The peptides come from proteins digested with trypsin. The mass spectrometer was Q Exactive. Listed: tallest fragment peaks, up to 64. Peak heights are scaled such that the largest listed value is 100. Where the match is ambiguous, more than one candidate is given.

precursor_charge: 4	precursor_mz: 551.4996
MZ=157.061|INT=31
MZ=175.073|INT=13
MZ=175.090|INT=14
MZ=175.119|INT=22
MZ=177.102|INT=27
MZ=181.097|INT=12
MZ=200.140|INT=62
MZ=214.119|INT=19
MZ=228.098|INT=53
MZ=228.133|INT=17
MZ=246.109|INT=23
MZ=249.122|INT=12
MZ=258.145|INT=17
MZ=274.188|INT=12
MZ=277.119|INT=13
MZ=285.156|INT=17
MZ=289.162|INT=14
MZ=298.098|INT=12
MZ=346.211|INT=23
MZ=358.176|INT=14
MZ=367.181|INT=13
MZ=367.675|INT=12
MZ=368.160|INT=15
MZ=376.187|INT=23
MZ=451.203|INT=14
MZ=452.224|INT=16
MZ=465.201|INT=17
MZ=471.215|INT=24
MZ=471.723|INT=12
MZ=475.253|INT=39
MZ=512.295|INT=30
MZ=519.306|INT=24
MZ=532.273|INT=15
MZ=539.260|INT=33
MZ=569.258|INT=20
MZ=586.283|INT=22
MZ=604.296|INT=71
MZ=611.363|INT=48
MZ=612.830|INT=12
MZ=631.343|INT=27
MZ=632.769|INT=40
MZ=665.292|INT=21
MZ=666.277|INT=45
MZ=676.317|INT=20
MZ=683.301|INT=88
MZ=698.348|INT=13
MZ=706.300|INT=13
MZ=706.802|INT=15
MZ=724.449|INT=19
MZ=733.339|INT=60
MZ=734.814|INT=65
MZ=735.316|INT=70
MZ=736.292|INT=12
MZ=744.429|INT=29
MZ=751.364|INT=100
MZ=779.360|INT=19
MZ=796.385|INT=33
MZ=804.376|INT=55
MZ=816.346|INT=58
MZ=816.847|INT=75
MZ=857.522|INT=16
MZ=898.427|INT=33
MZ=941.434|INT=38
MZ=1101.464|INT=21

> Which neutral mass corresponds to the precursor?
The calculation (m/z − 1.00728) × 4 returns 2201.969 Da.

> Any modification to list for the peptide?
Yes - carbamidomethylation on C11.

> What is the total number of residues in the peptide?
The peptide is 20 residues long.

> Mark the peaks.
816.85: y14++ iso1, 735.32: y13++ iso1, 734.81: y13++, 733.34: y7, 816.35: y14++, 804.38: y8, 228.10: b3-H2O, 632.77: y11++, 941.43: y9, 539.26: y5, 157.06: b2-H2O, 246.11: b3, 175.12: y1, 1101.46: y10, 676.32: y6, 258.15: int. SAV, 285.16: int. AVN, 452.22: y4, 368.16: int. YGF, 706.80: y12++ iso1, 289.16: y3, 706.30: y12++, 175.07: b2

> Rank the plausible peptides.
SSAVNIYGFYC(+57.02)HAGHSYGGR, very high

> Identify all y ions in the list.
y1, y3, y4, y5, y6, y7, y8, y9, y10, y11, y12, y13 and y14.

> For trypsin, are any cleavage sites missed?
No missed sites.

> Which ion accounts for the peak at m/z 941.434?
The m/z 941.434 peak is y9, meaning the last 9 residues (HAGHSYGGR), charge 1+.